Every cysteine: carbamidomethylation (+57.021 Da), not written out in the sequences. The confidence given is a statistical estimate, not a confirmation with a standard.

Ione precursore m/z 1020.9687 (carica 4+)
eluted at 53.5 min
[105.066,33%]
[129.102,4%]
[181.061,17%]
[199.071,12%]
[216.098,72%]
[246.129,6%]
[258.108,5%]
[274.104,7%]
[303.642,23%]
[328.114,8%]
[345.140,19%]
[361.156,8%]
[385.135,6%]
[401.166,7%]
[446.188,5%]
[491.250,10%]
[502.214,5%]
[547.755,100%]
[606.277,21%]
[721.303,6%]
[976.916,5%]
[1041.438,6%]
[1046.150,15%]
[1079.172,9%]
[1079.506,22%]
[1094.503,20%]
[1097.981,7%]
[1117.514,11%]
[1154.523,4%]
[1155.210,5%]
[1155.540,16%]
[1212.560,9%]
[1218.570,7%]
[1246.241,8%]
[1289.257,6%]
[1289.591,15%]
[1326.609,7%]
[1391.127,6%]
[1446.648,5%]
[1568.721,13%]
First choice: SQETGDLDVGGLQETDKIIEVEEEQEDPYLN(deam)DRCR
Match probability: 0.99
Explained intensity: 88%
Protein: Fibulin-1 (FBLN1, P23142)
Position in protein: 147-181
Neutral mass: 4079.846 Da
Stretches of unproven order: S1-Q2, G5-D6, G10-Q13, T15-D16, V21-D27, P28-L30, R33-R35
Fragment ions: 199.07 -> b2-NH3, 216.10 -> b2, 246.13 -> y3++, 258.11 -> QE internal, 274.10 -> TGD internal, 303.64 -> y4++, 328.11 -> b3-NH3, 345.14 -> b3, 361.16 -> y5++, 401.17 -> GDLD internal, 446.19 -> b4, 491.25 -> y3, 547.76 -> y8++, 606.28 -> y4, 721.30 -> y5, 976.92 -> y15++, 1041.44 -> y16++, 1046.15 -> y26+++, 1079.17 -> y27+++, 1079.51 -> y27+++ isotope, 1094.50 -> y8, 1097.98 -> y17++, 1117.51 -> y28+++, 1154.52 -> y18++, 1155.21 -> y29+++, 1155.54 -> y29+++ isotope, 1212.56 -> y31+++, 1218.57 -> y19++, 1246.24 -> y32+++, 1289.26 -> y33+++, 1289.59 -> y33+++ isotope, 1326.61 -> y21++, 1391.13 -> y22++, 1446.65 -> y23-NH3++, 1568.72 -> y26++

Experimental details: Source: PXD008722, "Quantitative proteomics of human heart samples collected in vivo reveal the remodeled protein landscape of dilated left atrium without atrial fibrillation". Taxon: Homo sapiens. Experimental condition: material: right atrium biopsy; clinical group: mitral valve regurgitation; fraction: 11. The protein sample was treated with trypsin for digestion. Mass spectrometer Q Exactive, fragmentation HCD.